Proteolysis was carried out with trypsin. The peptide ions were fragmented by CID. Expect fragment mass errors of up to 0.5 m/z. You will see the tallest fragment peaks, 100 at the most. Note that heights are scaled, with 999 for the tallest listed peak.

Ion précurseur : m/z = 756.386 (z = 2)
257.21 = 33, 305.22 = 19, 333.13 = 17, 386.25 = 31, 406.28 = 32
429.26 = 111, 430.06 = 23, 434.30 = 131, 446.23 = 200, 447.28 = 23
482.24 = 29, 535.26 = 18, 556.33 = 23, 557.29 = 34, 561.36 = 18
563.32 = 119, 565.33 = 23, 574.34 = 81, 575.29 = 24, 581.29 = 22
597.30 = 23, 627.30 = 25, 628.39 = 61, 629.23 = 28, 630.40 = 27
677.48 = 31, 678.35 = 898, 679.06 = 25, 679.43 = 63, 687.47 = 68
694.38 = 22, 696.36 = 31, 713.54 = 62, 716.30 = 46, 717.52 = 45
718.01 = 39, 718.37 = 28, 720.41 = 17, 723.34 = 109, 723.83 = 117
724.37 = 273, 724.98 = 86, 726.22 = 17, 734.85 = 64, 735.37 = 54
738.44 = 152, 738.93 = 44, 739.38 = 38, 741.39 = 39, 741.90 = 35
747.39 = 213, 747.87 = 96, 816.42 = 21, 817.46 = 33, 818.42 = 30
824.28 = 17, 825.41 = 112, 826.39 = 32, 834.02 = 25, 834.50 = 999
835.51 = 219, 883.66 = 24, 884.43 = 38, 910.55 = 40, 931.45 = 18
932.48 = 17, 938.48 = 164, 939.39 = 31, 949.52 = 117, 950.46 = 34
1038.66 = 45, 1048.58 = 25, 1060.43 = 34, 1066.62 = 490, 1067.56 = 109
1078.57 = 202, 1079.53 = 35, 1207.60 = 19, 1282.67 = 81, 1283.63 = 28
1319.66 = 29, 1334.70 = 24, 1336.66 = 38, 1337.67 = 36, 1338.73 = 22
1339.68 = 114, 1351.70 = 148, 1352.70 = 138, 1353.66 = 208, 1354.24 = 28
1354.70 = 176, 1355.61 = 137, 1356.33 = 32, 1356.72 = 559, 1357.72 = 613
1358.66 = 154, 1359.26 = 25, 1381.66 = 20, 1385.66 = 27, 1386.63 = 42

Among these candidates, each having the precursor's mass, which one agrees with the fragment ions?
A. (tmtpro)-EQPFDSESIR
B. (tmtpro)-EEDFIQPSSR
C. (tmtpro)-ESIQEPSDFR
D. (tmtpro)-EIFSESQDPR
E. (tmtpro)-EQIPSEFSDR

B, namely (tmtpro)-EEDFIQPSSR. Ion types: b and y; matched: 4 for A, 13 for B, 3 for C, 6 for D and 4 for E.

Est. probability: 99%
Fragment annotation:
m/z 446.23: y_4
m/z 574.34: y_5 +Q
m/z 687.47: y_6 +I
m/z 834.50: y_7 +F
m/z 949.52: y_8 +D
m/z 1078.57: y_9 +E
m/z 434.30: b_1 +(tmtpro)-E
m/z 563.32: b_2 +E
m/z 678.35: b_3 +D
m/z 825.41: b_4 +F
m/z 938.48: b_5 +I
m/z 1066.62: b_6 +Q
m/z 1337.67: b_9 +PSS
m/z 429.26: y_4-NH3
m/z 556.33: y_5-H2O
m/z 557.29: y_5-NH3
m/z 816.42: y_7-H2O
m/z 817.46: y_7-NH3
m/z 931.45: y_8-H2O
m/z 1048.58: b_6-H2O
m/z 1319.66: b_9-H2O
m/z 406.28: a_1
m/z 910.55: a_5
m/z 747.39: parent-H2O²⁺
m/z 447.28: y_4 iso1
m/z 575.29: y_5 iso1
m/z 826.39: b_4 iso1
m/z 835.51: y_7 iso1
m/z 939.39: b_5 iso1
m/z 950.46: y_8 iso1
m/z 1067.56: b_6 iso1
m/z 1079.53: y_9 iso1
m/z 1338.73: b_9 iso1